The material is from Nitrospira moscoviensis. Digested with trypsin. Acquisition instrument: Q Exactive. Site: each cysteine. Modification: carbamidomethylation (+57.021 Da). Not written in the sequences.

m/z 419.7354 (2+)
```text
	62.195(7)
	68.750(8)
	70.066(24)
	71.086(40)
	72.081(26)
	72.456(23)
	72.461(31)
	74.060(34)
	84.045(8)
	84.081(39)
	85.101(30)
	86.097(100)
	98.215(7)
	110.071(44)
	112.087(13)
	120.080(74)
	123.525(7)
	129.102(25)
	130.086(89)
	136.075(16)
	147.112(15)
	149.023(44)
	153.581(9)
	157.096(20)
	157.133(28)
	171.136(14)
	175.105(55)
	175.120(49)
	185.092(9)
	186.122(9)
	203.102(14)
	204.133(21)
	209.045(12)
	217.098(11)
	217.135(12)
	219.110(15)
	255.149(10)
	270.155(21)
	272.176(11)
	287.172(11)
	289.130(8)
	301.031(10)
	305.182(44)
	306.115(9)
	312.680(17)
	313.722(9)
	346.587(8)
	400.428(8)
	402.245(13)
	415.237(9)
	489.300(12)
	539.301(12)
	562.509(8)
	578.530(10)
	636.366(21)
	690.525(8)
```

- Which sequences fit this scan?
  TTFAITGK
Reliability: high
Alternatives: n/a

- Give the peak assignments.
  147.112 = y1; 204.133 = y2; 305.182 = y3; 489.300 = y5; 636.366 = y6; 203.102 = b2; 129.102 = y1-H2O; 130.086 = y1-NH3; 186.122 = y2-H2O; 287.172 = y3-H2O; 185.092 = b2-H2O; 74.060 = a1; 175.105 = a2; 219.110 = int. FA; 84.081 = Imm-K-NH3; 86.097 = Imm-L/I; 120.080 = Imm-F